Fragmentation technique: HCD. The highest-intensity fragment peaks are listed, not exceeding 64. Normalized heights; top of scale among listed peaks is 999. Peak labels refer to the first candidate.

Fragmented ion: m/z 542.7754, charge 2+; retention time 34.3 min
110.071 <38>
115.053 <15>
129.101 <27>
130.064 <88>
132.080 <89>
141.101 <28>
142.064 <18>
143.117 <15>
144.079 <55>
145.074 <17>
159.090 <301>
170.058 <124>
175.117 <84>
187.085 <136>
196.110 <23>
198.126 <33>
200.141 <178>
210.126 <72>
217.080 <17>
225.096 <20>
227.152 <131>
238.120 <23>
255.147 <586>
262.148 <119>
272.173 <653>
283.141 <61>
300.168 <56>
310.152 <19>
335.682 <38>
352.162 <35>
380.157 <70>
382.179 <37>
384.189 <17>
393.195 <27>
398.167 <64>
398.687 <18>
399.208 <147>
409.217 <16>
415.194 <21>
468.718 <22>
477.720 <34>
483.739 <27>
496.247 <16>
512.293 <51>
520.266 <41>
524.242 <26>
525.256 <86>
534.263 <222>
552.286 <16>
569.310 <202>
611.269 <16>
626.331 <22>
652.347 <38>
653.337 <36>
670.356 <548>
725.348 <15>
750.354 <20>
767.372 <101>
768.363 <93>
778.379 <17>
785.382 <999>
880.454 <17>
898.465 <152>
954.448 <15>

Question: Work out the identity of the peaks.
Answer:
y1 175.117
y2 262.148
y3 399.208
y4 512.293
y5 569.310
y6 670.356
y6^2 335.682
y7 785.382
y7^2 393.195
y8 898.465
b2 300.168
b3 415.194
y3-NH3 382.179
y5-NH3 552.286
y6-H2O 652.347
y6-NH3 653.337
y7-H2O 767.372
y7-NH3 768.363
y7-H2O^2 384.189
y8-H2O 880.454
a2 272.173
prec-NH3^2 534.263
internal DT 217.080
internal HS 225.096
internal TGIH 409.217
Imm-H 110.071
Imm-W 159.090

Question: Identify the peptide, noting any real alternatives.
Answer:
#1 WIDTGIHSR (99%)